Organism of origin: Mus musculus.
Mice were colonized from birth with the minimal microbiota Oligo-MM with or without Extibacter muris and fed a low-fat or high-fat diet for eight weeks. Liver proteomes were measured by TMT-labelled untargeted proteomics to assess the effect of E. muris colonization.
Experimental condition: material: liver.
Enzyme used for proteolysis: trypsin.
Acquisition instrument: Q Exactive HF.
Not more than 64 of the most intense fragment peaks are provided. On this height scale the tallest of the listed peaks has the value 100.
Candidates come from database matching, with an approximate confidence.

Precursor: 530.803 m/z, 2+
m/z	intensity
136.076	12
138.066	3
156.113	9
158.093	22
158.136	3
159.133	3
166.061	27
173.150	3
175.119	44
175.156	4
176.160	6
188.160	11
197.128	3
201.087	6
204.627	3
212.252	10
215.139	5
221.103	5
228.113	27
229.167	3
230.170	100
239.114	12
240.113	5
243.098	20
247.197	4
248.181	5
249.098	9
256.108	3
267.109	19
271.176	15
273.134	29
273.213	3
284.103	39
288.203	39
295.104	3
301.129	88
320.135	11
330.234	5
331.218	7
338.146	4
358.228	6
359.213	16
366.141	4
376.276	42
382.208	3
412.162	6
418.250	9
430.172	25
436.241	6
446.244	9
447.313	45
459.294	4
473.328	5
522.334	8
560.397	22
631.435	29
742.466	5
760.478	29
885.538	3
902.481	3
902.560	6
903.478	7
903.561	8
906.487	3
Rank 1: YHEALAK[TMT6plex]
Confidence: very high, 98%
Modified residues: a TMT 6/10/11-plex tag on K7; Intensity explained: 48%; From protein: Superoxide dismutase [Mn], mitochondrial (Sod2, P09671); Measured neutral mass: 1059.591 Da; Order not shown by the fragments: Y1-H2
Fragment matches:
* 376.276 = y1
* 447.313 = y2
* 560.397 = y3
* 631.435 = y4
* 760.478 = y5
* 301.129 = b2
* 430.172 = b3
* 742.466 = y5-H2O
* 412.162 = b3-H2O
* 273.134 = a2
* 320.135 = int(HEA-H2O)
* 338.146 = int(HEA)
* 136.076 = immonium Y
* 230.170 = whole tag